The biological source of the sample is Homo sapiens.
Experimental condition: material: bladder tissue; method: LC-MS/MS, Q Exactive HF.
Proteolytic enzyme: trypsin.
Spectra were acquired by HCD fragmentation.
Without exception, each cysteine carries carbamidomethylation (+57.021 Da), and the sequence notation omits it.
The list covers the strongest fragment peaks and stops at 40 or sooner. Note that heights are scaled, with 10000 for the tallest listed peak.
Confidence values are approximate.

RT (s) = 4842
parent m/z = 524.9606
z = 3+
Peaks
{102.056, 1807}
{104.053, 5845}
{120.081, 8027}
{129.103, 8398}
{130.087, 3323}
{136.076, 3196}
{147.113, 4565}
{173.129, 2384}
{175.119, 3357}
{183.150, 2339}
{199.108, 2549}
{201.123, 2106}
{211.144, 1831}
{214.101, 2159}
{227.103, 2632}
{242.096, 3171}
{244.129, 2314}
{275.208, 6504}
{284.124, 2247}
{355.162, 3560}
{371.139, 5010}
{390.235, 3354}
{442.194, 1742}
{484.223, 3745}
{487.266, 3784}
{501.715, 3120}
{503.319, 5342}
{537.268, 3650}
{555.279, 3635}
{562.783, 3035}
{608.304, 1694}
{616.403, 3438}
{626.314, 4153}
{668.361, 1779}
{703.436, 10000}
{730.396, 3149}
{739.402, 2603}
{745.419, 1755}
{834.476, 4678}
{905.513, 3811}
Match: IPEGASLAMSLIDKK (near certain, 99%)
Modifications: none | Elemental formula: C69H121N17O22S | Theoretical neutral mass: 1571.8593 Da | Share of listed intensity explained: 71% | Backbone bonds with an ion: 11 of 14 | Source protein: Plexin-D1 (PLXND1, Q9Y4D7) | Protein's organism: Homo sapiens | Order not fixed by the main ion series: E3-S6
Annotated peaks: {"y1": 147.113, "y2": 275.208, "y3": 390.235, "y4": 503.319, "y5": 616.403, "y6": 703.436, "y7": 834.476, "y8": 905.513, "y14^2": 730.396, "y14^3": 487.266, "b2": 211.144, "b6": 555.279, "b7": 668.361, "b8": 739.402, "y1-H2O": 129.103, "y1-NH3": 130.087, "b6-H2O": 537.268, "a2": 183.150, "int. SL-CO": 173.129, "int. PE-CO": 199.108, "int. SL": 201.123, "int. PE": 227.103, "int. DK": 244.129, "int. PEG": 284.124, "int. PEGA": 355.162, "int. PEGAS": 442.194, "imm. E": 102.056, "imm. M": 104.053}